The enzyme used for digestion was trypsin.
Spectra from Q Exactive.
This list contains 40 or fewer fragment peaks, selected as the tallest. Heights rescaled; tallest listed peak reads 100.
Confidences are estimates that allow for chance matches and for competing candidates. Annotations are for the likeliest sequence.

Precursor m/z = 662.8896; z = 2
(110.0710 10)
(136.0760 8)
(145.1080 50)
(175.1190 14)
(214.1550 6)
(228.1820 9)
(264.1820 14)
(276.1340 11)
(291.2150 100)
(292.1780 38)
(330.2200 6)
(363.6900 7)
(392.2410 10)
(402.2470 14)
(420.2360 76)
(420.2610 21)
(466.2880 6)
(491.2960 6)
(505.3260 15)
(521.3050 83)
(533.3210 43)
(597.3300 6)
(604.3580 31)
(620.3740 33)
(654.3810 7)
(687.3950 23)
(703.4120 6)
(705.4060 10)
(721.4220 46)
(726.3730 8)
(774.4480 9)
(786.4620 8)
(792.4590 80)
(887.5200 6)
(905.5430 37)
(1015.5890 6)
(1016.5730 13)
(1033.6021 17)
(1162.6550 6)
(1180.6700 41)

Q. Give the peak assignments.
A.
m/z 291.2150: y1
m/z 420.2610: y2
m/z 521.3050: y3
m/z 620.3740: y4
m/z 721.4220: y5
m/z 792.4590: y6
m/z 905.5430: y7
m/z 1033.6021: y8
m/z 292.1780: b1
m/z 420.2360: b2
m/z 533.3210: b3
m/z 604.3580: b4
m/z 705.4060: b5
m/z 402.2470: y2-H2O
m/z 703.4120: y5-H2O
m/z 774.4480: y6-H2O
m/z 1015.5890: y8-H2O
m/z 687.3950: b5-H2O
m/z 786.4620: b6-H2O
m/z 887.5200: b7-H2O
m/z 264.1820: a1
m/z 392.2410: a2
m/z 505.3260: a3
m/z 654.3810: precursor-NH3^2
m/z 145.1080: intact tag

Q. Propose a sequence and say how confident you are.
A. [iTRAQ4plex]-FQIATVTEK[iTRAQ4plex]
Assignment confidence: 99%

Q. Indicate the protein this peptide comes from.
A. Proteasome subunit beta type-4 (Psmb4, P99026), residues 232 to 240.

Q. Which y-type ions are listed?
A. y1, y2, y3, y4, y5, y6, y7 and y8.